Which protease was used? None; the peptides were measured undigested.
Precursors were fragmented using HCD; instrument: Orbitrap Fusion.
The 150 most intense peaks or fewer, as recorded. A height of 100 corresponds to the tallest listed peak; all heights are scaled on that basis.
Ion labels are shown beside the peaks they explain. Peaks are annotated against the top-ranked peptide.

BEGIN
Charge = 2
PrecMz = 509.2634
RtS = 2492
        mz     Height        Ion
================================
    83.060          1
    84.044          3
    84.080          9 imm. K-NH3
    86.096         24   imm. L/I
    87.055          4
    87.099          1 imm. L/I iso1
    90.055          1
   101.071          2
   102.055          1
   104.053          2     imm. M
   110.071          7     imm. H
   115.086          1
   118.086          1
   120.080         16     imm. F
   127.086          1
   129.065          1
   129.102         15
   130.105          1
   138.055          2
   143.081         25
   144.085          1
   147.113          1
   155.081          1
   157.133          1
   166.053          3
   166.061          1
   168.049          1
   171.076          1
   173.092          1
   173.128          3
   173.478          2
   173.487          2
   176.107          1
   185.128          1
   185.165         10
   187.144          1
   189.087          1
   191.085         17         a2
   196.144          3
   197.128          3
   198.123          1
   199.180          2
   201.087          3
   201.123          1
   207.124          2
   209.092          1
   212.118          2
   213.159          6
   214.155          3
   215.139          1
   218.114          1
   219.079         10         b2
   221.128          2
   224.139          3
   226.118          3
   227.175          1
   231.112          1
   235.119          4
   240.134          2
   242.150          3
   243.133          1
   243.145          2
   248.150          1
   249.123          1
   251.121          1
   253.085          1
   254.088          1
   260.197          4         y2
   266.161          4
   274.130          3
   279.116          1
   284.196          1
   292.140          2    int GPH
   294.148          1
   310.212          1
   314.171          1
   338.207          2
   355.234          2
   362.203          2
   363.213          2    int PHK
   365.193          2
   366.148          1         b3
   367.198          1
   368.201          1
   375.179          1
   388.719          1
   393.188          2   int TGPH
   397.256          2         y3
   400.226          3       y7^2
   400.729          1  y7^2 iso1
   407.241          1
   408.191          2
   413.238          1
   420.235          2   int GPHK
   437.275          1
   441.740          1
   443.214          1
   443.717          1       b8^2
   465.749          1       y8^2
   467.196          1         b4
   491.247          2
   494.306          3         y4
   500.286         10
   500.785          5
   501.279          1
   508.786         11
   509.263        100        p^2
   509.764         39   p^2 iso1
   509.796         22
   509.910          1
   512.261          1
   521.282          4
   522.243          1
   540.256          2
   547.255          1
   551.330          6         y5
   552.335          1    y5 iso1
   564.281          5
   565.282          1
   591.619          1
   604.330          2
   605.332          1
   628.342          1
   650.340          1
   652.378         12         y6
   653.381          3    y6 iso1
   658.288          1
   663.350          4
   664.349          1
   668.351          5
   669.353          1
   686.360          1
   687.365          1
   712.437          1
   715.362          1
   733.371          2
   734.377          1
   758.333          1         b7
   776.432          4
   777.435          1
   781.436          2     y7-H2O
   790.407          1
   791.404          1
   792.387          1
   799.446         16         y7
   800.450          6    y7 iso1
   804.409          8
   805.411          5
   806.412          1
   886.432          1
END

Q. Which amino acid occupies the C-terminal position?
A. Leucine or isoleucine, i.e. L/I.

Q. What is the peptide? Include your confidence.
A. SMFTGPHKL, near certain

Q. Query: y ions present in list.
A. y2, y3, y4, y5, y6, y7 and y8.

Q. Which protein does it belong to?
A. Dynamin-binding protein (DNMBP, Q6XZF7), residues 1112 to 1120.